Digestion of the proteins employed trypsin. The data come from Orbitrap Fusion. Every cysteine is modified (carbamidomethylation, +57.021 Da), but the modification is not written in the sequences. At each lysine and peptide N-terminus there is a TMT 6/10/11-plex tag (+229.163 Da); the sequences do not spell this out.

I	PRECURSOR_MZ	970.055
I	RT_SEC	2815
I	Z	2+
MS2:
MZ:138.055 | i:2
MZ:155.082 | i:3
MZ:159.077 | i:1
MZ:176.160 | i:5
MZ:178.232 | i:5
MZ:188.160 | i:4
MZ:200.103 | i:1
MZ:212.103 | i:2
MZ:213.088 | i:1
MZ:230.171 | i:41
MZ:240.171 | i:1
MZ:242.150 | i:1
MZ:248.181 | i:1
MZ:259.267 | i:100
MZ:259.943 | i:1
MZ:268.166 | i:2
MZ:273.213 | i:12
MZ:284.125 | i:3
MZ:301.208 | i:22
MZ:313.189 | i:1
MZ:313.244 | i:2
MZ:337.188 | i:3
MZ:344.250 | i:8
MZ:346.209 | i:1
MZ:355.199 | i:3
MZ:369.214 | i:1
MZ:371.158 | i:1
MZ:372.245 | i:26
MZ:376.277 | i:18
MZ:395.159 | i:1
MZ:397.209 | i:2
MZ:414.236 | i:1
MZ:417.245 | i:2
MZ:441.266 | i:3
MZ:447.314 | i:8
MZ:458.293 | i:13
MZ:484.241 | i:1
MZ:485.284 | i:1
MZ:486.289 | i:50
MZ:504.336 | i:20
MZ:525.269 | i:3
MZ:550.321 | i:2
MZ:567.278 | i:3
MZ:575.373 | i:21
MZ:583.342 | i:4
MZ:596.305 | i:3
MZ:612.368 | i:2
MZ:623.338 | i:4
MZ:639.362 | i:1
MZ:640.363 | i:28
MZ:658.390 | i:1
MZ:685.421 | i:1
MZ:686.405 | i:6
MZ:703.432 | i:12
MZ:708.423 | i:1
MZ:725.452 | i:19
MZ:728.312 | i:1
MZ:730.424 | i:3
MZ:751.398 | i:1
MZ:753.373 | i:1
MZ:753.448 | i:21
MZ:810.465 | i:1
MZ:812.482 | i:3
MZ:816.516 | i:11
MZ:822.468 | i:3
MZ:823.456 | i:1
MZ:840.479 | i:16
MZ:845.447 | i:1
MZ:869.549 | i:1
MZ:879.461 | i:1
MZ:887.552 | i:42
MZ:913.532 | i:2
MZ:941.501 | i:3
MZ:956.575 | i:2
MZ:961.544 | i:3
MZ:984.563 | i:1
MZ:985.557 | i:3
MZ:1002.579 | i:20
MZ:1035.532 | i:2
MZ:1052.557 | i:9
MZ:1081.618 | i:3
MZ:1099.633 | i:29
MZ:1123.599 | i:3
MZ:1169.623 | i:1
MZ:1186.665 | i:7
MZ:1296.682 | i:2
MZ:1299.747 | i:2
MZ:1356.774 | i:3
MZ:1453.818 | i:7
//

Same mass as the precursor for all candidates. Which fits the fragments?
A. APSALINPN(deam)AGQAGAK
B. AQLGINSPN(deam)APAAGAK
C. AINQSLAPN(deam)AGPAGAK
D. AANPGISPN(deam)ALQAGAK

Answer: D (AANPGISPN(deam)ALQAGAK). b and y ions that find a matching peak: 7 for A, 6 for B, 5 for C and 23 for D.

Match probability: 99%
Ions assigned: y1 376.277, y2 447.314, y3 504.336, y4 575.373, y5 703.432, y6 816.516, y7 887.552, y8 1002.579, y9 1099.633, y9++ 550.321, y10 1186.665, y11 1299.747, y12 1356.774, y13 1453.818, b1 301.208, b2 372.245, b3 486.289, b4 583.342, b5 640.363, b6 753.448, b7 840.479, b9 1052.557, b10 1123.599, y5-NH3 686.405, y8-NH3 985.557, b5-NH3 623.338, b7-H2O 822.468, b7-NH3 823.456, b9-NH3 1035.532, a1 273.213, a2 344.250, a3 458.293, a5 612.368, a6 725.452, a7 812.482, prec-NH3++ 961.544, int(PG) 155.082, int(QA) 200.103, int(NP) 212.103, int(PN(deam)) 213.088, int(LQ) 242.150, int(PGI) 268.166, int(PN(deam)A) 284.125, int(ALQ) 313.189, int(PGIS) 355.199, int(SPN(deam)A) 371.158, int(PN(deam)AL) 397.209, int(PN(deam)ALQ) 525.269, int(PGISPN(deam)) 567.278, int(PN(deam)ALQA) 596.305, whole tag 230.171